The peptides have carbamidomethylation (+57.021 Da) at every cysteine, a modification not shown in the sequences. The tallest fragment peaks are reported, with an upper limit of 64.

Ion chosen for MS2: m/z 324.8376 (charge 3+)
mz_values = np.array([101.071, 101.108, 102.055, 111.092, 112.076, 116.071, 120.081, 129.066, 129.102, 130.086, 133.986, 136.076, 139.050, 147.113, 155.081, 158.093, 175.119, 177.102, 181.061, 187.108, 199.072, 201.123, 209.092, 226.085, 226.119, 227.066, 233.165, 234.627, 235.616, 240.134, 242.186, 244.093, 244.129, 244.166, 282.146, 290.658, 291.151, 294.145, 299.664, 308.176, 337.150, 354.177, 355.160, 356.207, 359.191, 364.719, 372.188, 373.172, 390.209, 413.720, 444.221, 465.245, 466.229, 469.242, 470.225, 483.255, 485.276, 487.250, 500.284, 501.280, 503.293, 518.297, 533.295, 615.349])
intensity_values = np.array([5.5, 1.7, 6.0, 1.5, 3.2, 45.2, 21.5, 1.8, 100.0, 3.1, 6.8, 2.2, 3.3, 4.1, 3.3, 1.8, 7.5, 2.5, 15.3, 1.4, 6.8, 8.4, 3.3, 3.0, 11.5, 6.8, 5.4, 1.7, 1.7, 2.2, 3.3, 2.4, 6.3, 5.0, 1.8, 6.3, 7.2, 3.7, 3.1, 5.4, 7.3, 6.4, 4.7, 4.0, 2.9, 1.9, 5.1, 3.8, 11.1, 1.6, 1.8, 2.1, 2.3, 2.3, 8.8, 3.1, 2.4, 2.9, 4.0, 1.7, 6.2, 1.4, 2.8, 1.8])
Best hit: EDLKQDKP (prob. 99%)
Modifications: none
Elemental formula: C41H69N11O16
Monoisotopic mass: 971.4924 Da
Error: -1.4 ppm
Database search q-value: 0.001
Protein: Uncharacterized protein (D9Q98_005240, A0A9D4YWX8)
Species: Chlorella vulgaris
Observed mass: 971.491 Da
Residues whose order the peaks leave open: E1-D2
Interpreted peaks: 101.07 is Q immonium, 101.11 is K immonium, 102.06 is a(1), 116.07 is y(1), 227.07 is b(2)-H2O, 234.63 is b(4)-H2O++, 235.62 is y(4)-NH3++, 244.13 is y(4)++, 244.17 is y(2), 299.66 is y(5)-NH3++, 308.18 is y(5)++, 356.21 is y(6)-NH3++, 359.19 is y(3), 364.72 is y(6)++, 372.19 is int KQD, 413.72 is y(7)-NH3++, 469.24 is y(4)-H2O, 470.23 is y(4)-NH3, 487.25 is y(4), 500.28 is int KQDK, 615.35 is y(5)

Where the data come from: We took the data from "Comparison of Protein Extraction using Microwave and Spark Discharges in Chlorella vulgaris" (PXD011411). The sample under study is from Chlorella vulgaris. Sample conditions: material: whole cells; treatment: spark discharge; extract: pellet; time: directly processed. The digesting enzyme was trypsin. Run on Q Exactive, fragmented with HCD.